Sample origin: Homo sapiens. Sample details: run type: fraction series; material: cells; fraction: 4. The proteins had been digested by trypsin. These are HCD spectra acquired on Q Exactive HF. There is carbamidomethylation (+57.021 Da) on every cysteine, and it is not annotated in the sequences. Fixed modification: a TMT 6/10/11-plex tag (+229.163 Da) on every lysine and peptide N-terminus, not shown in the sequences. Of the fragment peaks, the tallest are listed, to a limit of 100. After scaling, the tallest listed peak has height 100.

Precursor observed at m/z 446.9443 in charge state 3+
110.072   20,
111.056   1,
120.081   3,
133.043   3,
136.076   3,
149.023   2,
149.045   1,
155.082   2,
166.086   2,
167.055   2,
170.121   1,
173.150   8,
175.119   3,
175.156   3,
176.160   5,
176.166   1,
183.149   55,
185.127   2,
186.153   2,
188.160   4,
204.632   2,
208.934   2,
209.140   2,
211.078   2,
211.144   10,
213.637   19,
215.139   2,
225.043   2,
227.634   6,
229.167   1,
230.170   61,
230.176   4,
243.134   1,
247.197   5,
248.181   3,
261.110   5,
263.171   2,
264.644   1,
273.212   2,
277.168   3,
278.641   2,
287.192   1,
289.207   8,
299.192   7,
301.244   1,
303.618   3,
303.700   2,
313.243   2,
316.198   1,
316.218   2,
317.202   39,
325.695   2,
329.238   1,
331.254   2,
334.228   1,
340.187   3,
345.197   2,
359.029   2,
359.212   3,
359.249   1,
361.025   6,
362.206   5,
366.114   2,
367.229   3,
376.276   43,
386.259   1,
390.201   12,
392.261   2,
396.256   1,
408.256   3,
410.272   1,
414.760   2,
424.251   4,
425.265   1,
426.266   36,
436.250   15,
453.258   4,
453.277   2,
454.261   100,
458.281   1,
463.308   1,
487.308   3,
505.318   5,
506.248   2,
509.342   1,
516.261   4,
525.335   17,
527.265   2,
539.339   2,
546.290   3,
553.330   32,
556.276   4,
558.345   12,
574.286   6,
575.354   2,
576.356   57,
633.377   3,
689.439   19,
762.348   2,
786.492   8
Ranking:
1. SHVPIEAK (probable)
2. SHVPIAEK (outside chance)
These differ by one swap of neighbours.
Elemental formula: C55[13C]8H105N13[15N]2O16
Monoisotopic mass: 1337.8073 Da
Mass error: +2.8 ppm
Intensity explained: 71%
Cleavages seen: 6 of 7
Protein: Protein mono-ADP-ribosyltransferase PARP4 (PARP4, Q9UKK3)
Neutral mass: 1337.811 Da
Stretches of unproven order: E6-A7
Peak identities (best match): 110.07 is immonium H, 183.15 is int. PI-CO, 211.14 is int. PI, 215.14 is int. IE-CO, 227.63 is b2++, 230.17 is tag ion, 243.13 is int. IE, 277.17 is b3++, 289.21 is a1, 317.20 is b1, 325.70 is b4++, 340.19 is int. PIE, 359.25 is y1-NH3, 376.28 is y1, 426.27 is a2, 436.25 is b2-H2O, 454.26 is b2, 525.34 is a3, 553.33 is b3, 558.35 is y3-H2O, 576.36 is y3, 689.44 is y4, 786.49 is y5